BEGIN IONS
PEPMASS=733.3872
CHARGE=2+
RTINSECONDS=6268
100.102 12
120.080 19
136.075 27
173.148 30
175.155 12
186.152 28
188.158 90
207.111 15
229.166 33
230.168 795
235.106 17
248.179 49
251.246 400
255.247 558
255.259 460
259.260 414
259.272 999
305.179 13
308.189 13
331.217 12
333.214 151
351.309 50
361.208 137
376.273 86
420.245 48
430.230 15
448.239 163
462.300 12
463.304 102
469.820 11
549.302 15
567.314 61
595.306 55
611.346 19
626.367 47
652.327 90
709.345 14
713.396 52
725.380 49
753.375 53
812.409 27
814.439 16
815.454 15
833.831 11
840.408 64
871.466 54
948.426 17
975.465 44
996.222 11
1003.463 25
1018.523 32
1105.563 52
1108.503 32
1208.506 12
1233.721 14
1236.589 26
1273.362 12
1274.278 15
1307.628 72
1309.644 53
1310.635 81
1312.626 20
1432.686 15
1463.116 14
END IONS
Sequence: [+229.1629]-MSFGTSYSK[+229.1629] (0.99)
PTMs: a TMT 6/10/11-plex tag on the N-terminus and a TMT 6/10/11-plex tag on K9
Elemental formula: C60[13C]8H106N12[15N]2O19S
Calculated mass: 1464.7688 Da
Precursor mass error: -6.1 ppm
Residues whose order the peaks leave open: none
Peaks accounted for:
  376.273 y1+
  463.304 y2+
  626.367 y3+
  713.396 y4+
  814.439 y5+
  871.466 y6+
  1018.523 y7+
  1105.563 y8+
  361.208 b1+
  448.239 b2+
  595.306 b3+
  652.327 b4+
  753.375 b5+
  840.408 b6+
  1003.463 b7+
  430.230 b2-H2O+
  333.214 a1+
  420.245 a2+
  567.314 a3+
  725.380 a5+
  812.409 a6+
  120.080 imm F
  136.075 imm Y
  230.168 cleaved tag

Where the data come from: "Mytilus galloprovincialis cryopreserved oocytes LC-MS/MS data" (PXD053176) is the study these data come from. The sample was taken from Mytilus galloprovincialis. Experimental condition: material: oocytes; multiplexed conditions: seawater control, DMSO 1.5 M, ethylene glycol 1.5 M, each cryoprotectant with flash freezing or monitored slow freezing; fraction: 7. The protease here was trypsin. Recorded on LTQ Orbitrap Elite.